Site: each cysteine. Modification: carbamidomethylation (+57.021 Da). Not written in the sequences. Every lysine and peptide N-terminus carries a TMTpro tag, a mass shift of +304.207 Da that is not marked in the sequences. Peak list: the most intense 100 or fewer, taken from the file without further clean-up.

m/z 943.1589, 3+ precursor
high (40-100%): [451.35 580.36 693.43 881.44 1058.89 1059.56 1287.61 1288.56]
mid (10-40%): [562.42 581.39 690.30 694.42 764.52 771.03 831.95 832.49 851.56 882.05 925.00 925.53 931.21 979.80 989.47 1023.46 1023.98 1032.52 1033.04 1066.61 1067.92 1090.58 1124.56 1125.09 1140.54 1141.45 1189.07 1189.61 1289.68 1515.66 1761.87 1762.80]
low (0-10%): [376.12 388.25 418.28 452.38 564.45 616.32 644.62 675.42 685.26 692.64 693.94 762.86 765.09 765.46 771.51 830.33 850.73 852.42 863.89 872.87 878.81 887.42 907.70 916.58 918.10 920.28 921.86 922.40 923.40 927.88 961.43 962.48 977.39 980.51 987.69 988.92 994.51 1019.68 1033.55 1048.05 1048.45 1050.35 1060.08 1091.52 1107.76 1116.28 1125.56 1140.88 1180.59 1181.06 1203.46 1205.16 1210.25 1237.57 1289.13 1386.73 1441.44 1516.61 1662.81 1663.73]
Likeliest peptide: LGVENCYFPMFVSQSALEK
Assignment confidence: almost certain, 99%
Modifications: only the fixed ones; Elemental formula: C116[13C]14H201N25[15N]4O36S2; Cleavages seen: 13 of 18; Source protein: Bifunctional glutamate/proline--tRNA ligase (EPRS1, P07814); Location: 1071-1089; Residues the ladder does not order: G2-C6, P9-M10
Annotation: {"418.28": "b(1)", "451.35": "y(1)", "452.38": "y(1) isotope", "562.42": "y(2)-18", "580.36": "y(2)", "581.39": "y(2) isotope", "693.43": "y(3)", "764.52": "y(4)", "771.03": "y(11)^2+", "831.95": "b(11)^2+", "851.56": "y(5)", "852.42": "y(5) isotope", "881.44": "b(12)^2+", "925.00": "b(13)^2+", "977.39": "b(6)", "989.47": "b(14)^2+", "1023.46": "b(15)-18^2+", "1032.52": "b(15)^2+", "1058.89": "b(16)-18^2+", "1066.61": "y(7)", "1067.92": "b(16)^2+", "1124.56": "b(17)^2+", "1140.54": "b(7)", "1189.07": "b(18)^2+", "1287.61": "b(8)", "1288.56": "b(8) isotope", "1515.66": "b(10)", "1516.61": "b(10) isotope", "1662.81": "b(11)", "1663.73": "b(11) isotope", "1761.87": "b(12)", "1762.80": "b(12) isotope"}

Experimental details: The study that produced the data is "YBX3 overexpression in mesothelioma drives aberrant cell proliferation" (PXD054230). The sample was sourced from Homo sapiens. Recorded for this sample: material: cultured cells; mixed conditions: mesothelioma patient-derived cell lines 7T, 8T, 13T and healthy primary control cells. The sample was digested using trypsin. Which instrument and fragmentation? Orbitrap Fusion Lumos and CID. Fragment m/z values are accurate only to about 0.5.